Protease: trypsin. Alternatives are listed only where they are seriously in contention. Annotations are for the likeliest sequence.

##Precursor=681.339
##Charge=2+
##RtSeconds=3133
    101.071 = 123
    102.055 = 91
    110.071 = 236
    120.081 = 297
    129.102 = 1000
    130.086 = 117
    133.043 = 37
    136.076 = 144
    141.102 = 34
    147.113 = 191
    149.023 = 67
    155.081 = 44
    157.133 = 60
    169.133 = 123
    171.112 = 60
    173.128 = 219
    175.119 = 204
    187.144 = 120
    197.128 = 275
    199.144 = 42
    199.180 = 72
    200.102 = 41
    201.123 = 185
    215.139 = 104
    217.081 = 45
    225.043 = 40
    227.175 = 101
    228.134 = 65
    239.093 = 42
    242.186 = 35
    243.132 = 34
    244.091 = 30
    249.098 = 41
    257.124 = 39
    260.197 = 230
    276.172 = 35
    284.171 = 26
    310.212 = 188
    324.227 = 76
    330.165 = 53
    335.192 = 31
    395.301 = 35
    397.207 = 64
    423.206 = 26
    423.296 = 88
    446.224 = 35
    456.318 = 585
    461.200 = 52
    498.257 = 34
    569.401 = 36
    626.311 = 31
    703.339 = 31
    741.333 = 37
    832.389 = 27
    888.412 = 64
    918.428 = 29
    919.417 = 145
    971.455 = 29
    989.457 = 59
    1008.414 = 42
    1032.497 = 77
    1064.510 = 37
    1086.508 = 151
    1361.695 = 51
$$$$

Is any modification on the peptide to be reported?
No reportable modification.

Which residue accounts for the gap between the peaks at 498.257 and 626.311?
The spacing comes out at 128.054. That corresponds to glutamine (Q), residue mass 128.059.

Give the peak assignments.
* 147.113 = y(1) +K
* 335.192 = y(3) +ST
* 498.257 = y(4) +Y
* 626.311 = y(5) +Q
* 741.333 = y(6) +D
* 888.412 = y(7) +F
* 989.457 = y(8) +T
* 1086.508 = y(9) +P
* 276.172 = b(2) +FK
* 129.102 = y(1)-18
* 130.086 = y(1)-17
* 971.455 = y(8)-18
* 101.071 = Imm-Q
* 120.081 = Imm-F
* 136.076 = Imm-Y

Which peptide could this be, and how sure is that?
FKPTFDQYSTK, high

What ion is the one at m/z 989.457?
The peak at m/z 989.457 is assigned to y(8), which represents the last 8 residues (TFDQYSTK), charge 1+.

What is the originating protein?
Rhomboid-like protein (A0A3Q0KD37), residues 17 to 27.